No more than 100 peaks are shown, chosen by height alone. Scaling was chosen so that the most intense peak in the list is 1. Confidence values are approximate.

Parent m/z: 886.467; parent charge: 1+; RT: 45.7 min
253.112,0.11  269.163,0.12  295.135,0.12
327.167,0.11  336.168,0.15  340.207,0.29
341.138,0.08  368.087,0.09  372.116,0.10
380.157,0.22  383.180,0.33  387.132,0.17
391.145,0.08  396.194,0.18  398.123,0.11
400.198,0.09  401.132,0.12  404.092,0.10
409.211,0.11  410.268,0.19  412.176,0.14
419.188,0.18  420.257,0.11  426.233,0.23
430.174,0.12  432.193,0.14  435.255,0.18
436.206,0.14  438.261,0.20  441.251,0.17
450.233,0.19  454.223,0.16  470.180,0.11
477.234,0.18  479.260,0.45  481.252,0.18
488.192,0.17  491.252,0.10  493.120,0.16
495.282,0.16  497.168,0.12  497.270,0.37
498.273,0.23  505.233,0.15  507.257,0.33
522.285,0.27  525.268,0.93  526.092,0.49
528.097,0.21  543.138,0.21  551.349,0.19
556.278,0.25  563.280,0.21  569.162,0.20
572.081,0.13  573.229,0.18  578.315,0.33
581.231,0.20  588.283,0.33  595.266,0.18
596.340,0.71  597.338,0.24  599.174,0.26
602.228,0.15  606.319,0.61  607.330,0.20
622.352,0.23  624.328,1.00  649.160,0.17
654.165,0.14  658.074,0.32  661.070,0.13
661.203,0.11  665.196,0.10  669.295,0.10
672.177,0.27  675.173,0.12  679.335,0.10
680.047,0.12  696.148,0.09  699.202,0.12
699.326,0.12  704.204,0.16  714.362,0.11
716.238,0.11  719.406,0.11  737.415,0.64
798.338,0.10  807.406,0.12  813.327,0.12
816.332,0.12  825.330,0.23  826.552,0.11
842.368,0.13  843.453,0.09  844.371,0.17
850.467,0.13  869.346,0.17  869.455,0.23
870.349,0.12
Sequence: GEGPIAVIM
Match probability: 99%
Modified residues: none | Intensity explained: 31% | Bonds covered: 5 of 8 | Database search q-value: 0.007 | Organism: Homo sapiens | Order not fixed by the main ion series: G1-P4
Annotation: 341.138 b4, 454.223 b5, 525.268 b6, 624.328 b7, 737.415 b8, 436.206 b5-H2O, 507.257 b6-H2O, 606.319 b7-H2O, 719.406 b8-H2O, 426.233 a5, 497.270 a6, 596.340 a7, 869.455 precursor-NH3, 498.273 a6 13C, 597.338 a7 13C, 607.330 b7-H2O 13C

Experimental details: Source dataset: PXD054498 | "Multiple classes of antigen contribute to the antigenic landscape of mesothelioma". Sample species: Homo sapiens. Sample details: material: pleural effusion cells; clinical group: epithelioid malignant pleural mesothelioma; extract: HLA class I peptides (W6/32 immunoprecipitation). No digest: the peptides were measured without adding a protease. For these measurements the instrument was Bruker Daltonics timsTOF series.